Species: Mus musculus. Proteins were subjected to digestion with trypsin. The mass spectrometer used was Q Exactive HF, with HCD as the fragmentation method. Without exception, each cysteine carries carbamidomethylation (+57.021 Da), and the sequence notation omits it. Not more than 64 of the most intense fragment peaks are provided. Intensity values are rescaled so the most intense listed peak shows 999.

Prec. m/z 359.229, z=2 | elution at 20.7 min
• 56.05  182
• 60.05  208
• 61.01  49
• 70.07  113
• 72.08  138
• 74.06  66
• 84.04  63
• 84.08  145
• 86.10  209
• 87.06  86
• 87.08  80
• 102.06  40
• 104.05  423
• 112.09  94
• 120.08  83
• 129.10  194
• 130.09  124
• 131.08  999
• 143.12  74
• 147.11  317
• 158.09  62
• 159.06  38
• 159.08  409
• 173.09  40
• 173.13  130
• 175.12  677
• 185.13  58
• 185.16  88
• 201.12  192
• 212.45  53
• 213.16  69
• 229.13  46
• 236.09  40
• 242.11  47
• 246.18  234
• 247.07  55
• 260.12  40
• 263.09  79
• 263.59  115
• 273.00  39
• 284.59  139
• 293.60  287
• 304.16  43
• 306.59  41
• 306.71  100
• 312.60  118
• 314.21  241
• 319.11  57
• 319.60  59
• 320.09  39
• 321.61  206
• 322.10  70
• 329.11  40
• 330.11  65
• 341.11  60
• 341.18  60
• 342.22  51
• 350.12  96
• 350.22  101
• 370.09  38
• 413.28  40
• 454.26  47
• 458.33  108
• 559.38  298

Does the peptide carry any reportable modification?
None.

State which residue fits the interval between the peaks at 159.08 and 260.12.
Here the gap is 101.04, a match for threonine (T) with its residue mass of 101.05.

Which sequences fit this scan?
SATVLVK - strong, 85%

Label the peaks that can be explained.
  147.11 y1
  246.18 y2
  458.33 y4
  559.38 y5
  159.08 b2
  260.12 b3
  129.10 y1-18
  130.09 y1-17
  306.71 y6-18^2+
  242.11 b3-18
  341.18 b4-18
  454.26 b5-18
  60.05 a1
  131.08 a2
  350.22 p-18^2+
  314.21 TVL internal
  413.28 TVLV internal
  72.08 imm. V
  74.06 imm. T
  84.08 imm. K-17
  86.10 imm. L/I

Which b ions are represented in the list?
b2 and b3.

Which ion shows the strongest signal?
That peak, m/z 131.08, is a2: the first 2 residues (SA), charge 1+, minus CO.

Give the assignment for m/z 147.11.
At m/z 147.11: y1, corresponding to the last residue (K), charge 1+.

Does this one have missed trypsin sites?
Zero missed sites.